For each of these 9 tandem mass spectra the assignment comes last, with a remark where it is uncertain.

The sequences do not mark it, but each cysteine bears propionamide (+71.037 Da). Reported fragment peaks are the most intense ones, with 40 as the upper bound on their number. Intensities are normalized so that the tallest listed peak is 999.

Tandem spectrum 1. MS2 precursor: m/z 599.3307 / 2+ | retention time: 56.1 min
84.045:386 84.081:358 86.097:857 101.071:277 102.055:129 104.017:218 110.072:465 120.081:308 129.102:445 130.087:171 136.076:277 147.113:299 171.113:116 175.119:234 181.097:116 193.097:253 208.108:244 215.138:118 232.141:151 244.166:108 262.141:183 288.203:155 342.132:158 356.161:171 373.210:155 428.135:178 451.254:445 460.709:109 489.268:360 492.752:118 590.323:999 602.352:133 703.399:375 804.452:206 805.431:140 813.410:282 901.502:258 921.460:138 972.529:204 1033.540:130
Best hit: no reliable match

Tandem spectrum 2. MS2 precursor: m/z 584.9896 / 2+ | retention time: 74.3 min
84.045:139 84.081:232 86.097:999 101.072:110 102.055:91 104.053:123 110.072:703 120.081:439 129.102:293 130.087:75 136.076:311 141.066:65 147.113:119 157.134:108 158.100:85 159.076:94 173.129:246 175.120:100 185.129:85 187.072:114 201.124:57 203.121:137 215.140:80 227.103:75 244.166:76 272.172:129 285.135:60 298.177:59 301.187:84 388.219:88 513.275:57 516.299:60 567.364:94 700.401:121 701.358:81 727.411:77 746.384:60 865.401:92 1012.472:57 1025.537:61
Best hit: unidentified

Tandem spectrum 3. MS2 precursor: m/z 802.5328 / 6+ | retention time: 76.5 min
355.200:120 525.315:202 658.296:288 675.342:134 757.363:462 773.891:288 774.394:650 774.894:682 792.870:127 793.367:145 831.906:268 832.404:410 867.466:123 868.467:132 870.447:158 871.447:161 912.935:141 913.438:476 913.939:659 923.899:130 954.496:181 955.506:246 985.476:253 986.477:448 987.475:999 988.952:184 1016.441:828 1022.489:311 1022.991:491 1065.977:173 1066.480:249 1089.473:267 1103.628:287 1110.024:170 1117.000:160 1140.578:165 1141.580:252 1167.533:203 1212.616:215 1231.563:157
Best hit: unknown

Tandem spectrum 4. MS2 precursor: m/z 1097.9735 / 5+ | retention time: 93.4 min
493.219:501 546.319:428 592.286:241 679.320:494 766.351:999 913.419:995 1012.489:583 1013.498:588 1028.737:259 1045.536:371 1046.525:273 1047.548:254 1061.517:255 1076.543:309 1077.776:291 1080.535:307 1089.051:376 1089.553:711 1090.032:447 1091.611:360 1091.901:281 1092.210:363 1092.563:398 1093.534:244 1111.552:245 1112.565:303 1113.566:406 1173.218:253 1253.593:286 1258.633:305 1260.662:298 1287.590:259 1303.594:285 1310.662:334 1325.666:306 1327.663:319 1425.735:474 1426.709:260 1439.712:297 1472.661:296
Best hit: unknown

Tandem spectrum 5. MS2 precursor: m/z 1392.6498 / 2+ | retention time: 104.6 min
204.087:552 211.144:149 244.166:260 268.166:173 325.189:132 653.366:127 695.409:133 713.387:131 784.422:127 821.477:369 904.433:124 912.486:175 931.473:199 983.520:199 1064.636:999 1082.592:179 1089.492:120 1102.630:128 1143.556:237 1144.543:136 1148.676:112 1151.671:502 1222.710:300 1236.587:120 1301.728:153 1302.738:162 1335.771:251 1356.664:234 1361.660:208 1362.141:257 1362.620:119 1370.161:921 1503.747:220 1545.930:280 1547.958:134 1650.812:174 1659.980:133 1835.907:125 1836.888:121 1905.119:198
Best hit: unassigned

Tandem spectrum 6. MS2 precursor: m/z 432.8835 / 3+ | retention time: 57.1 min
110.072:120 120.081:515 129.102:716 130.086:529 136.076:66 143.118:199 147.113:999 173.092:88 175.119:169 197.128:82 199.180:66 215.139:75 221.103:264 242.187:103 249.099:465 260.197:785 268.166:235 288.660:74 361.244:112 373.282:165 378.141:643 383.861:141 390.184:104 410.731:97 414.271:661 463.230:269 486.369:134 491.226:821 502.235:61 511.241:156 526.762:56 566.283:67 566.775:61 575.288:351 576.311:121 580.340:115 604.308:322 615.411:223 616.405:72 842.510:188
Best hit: no peptide assigned

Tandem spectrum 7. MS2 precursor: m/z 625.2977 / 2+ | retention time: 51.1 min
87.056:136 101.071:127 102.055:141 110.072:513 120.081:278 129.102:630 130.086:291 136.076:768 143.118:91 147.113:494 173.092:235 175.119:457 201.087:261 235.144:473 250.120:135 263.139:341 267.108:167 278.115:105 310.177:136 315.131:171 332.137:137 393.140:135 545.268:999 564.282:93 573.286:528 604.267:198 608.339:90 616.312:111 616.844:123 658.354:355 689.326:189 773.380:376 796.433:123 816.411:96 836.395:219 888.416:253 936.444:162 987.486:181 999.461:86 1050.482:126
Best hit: unassigned

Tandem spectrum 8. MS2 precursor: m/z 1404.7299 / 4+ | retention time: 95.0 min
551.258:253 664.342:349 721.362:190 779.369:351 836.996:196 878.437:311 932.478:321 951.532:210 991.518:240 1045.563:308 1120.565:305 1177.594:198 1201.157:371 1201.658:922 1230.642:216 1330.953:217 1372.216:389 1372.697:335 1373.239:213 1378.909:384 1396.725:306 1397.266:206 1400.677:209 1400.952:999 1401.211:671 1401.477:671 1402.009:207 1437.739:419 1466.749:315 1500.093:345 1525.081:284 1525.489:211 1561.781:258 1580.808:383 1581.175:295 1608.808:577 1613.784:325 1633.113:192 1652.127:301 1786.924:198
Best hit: unassigned

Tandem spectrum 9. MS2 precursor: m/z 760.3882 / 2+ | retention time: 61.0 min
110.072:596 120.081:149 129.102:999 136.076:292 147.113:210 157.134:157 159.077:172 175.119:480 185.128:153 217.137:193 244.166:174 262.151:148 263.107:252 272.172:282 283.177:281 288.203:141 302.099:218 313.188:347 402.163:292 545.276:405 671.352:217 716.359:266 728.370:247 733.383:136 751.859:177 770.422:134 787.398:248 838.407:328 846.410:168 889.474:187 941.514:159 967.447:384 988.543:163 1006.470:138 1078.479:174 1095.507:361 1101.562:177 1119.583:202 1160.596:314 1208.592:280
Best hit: not identified

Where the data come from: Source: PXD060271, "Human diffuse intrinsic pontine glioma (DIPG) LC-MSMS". The sample was sourced from Homo sapiens. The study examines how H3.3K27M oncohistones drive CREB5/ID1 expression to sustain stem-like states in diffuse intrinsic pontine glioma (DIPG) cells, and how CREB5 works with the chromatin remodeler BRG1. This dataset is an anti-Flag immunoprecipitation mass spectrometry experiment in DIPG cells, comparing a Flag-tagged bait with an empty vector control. Digestion was done with trypsin. Fragmentation by HCD; spectra measured on Q Exactive HF.